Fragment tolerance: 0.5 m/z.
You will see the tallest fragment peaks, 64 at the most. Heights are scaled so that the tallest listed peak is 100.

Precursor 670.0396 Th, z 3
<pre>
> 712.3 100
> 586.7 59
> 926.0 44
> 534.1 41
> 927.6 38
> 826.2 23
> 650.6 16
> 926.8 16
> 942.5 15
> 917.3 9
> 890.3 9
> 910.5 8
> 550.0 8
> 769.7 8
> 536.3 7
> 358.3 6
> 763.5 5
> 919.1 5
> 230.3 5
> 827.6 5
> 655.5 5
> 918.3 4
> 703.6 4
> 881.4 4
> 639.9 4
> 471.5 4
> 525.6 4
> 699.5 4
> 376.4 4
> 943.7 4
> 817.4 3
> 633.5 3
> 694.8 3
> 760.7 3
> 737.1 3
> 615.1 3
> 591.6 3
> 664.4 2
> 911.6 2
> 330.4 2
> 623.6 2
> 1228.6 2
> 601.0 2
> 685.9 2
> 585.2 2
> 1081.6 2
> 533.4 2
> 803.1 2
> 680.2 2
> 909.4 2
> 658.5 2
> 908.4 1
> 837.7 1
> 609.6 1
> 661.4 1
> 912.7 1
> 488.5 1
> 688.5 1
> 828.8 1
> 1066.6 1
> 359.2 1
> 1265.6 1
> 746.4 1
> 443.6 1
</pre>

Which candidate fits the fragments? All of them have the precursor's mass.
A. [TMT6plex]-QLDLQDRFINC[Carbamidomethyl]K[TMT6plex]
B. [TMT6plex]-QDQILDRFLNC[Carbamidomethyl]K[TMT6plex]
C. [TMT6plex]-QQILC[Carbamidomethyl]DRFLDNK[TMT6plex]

A
b and y ions that find a matching peak: 23 for A, 18 for B and 5 for C.

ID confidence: secure, 99%
Peaks accounted for: 330.4 a_1 | 376.4 y_1 | 471.5 b_2 | 534.1 y_6²⁺ | 536.3 y_2 | 550.0 b_7²⁺ | 586.7 b_3 | 591.6 y_7²⁺ | 623.6 b_8²⁺ | 650.6 y_3 | 655.5 y_8²⁺ | 664.4 parent-H2O³⁺ | 699.5 b_4 | 712.3 y_9²⁺ | 737.1 b_10²⁺ | 763.5 y_4 | 769.7 y_10²⁺ | 826.2 y_11²⁺ | 827.6 b_5 | 910.5 y_5 | 911.6 y_5 M+1 | 942.5 b_6 | 943.7 b_6 M+1